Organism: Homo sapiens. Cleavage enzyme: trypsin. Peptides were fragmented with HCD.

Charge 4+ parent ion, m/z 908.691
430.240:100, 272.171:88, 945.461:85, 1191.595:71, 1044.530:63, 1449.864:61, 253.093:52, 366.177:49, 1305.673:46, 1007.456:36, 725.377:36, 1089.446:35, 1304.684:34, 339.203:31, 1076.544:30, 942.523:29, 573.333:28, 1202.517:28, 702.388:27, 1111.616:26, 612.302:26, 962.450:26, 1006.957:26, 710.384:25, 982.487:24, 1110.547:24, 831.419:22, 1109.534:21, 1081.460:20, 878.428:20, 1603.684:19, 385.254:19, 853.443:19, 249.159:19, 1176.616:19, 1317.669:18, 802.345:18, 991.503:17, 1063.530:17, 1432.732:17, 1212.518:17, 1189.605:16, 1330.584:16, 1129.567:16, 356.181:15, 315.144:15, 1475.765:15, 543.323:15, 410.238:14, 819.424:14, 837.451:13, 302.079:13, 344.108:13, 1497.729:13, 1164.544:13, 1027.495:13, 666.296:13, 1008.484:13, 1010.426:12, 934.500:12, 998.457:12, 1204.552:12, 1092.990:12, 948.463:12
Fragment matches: y2 (272.171), y3 (385.254), y5 (573.333), y7 (831.419), y8 (945.461), y9 (1044.530), y10 (1191.595), y11 (1304.684), y12 (1432.732), b10 (1089.446), b11 (1202.517), b12 (1330.584), b15 (1603.684), b15++ (802.345), b19++ (1006.957), y9-NH3 (1027.495), b19-NH3++ (998.457), a2 (249.159), int(PIQ) (339.203), int(PIQA) (410.238), b19++ isotope (1007.456)
Plausible peptides:
1) YLC(+57.02)GAHSDGQLQEGSPIQAWQLFVNEESTIPR at M+1, 0.90
Calculated monoisotopic mass: 3629.7209 Da | Intensity explained: 41% | Backbone bonds with an ion: 14 of 31 | From protein: Polymeric immunoglobulin receptor (PIGR, P01833) | Taxon: Homo sapiens | Measured neutral mass: 3630.735 Da (M+1 peak) | Order not shown by the fragments: Y1-Q10, E13-S15, P16-A19, S28-T29, P31-R32